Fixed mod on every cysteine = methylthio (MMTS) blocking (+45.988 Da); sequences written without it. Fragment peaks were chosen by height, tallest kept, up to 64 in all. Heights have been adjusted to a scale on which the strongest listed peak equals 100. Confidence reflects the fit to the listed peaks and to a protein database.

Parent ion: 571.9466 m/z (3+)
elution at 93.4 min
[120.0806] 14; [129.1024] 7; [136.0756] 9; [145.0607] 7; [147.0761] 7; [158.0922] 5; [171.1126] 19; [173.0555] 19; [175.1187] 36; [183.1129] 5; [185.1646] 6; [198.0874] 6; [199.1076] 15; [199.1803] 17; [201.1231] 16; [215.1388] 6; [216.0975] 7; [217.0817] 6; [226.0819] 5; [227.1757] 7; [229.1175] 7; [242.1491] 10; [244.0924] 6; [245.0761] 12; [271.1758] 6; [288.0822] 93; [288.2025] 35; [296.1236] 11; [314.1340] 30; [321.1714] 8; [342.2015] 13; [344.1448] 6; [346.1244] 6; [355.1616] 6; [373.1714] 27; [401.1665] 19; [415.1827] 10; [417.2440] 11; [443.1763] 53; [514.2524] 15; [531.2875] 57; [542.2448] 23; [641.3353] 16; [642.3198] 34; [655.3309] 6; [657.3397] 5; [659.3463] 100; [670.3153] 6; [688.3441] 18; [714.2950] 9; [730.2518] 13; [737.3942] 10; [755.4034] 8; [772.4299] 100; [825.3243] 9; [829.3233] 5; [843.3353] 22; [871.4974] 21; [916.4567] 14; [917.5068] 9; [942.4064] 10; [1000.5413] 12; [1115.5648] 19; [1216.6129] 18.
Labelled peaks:
- 175.12: y1 +R
- 288.20: y2 +I
- 417.24: y3 +E
- 531.29: y4 +N
- 659.35: y5 +Q
- 772.43: y6 +L
- 871.50: y7 +V
- 1000.54: y8 +E
- 1115.56: y9 +D
- 1216.61: y10 +T
- 657.34: y11^2 +P
- 173.06: b2 +N(+0.98)G
- 288.08: b3 +D
- 401.17: b4 +I
- 714.30: b7 +PTD
- 843.34: b8 +E
- 942.41: b9 +V
- 158.09: y1-NH3
- 271.18: y2-NH3
- 641.34: y5-H2O
- 642.32: y5-NH3
- 321.17: y5-H2O^2
- 755.40: y6-NH3
- 825.32: b8-H2O
- 145.06: a2
- 373.17: a4
- 171.11: int(PT-CO)
- 199.11: int(PT)
- 201.12: int(DI-CO)
- 216.10: int(NE-CO)
- 217.08: int(TD)
- 226.08: int(NE-H2O)
- 229.12: int(DI)
- 242.15: int(LQ)
- 244.09: int(NE)
- 245.08: int(DE)
- 296.12: int(PTD-H2O)
- 314.13: int(PTD)
- 342.20: int(EVL)
- 344.14: int(DEV)
- 346.12: int(TDE)
- 443.18: int(PTDE)
- 542.24: int(PTDEV)
- 655.33: int(PTDEVL)
Possible peptides: {"N(+0.98)GDIPTDEVLQNEIR": "confident, 98%"}
Chemical formula: C71H116N20O29
From protein: DEK-C domain-containing protein (AXG93_2958s1190, A0A176VFR9)
Order not shown by the fragments: N1-G2

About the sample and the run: Origin (species): Marchantia polymorpha. Cleaved with trypsin. The instrument was Orbitrap Exploris 480, and the fragmentation method was HCD.